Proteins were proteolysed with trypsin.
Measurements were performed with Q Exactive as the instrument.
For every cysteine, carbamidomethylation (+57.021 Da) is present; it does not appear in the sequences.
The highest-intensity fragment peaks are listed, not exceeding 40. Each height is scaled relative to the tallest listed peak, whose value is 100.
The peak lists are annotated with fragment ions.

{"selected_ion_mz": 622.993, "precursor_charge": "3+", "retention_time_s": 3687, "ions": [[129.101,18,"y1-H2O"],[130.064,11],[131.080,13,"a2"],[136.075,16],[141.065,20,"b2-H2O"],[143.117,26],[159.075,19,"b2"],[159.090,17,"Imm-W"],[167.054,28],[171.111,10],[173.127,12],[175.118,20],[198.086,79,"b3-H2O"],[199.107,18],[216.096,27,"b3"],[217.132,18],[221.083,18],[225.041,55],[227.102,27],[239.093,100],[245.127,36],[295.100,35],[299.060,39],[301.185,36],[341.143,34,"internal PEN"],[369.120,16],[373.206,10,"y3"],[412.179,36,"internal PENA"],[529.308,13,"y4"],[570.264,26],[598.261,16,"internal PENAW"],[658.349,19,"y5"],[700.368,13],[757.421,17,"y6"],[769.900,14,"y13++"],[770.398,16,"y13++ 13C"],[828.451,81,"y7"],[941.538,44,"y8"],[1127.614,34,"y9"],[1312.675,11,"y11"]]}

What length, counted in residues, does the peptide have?
Residue count: 17.

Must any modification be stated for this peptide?
No.

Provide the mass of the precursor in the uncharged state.
1865.957 Da, found by subtracting 1.00728 from the m/z and multiplying the difference by 3.

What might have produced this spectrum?
1) ASGLPENAWIAVERPEK: secure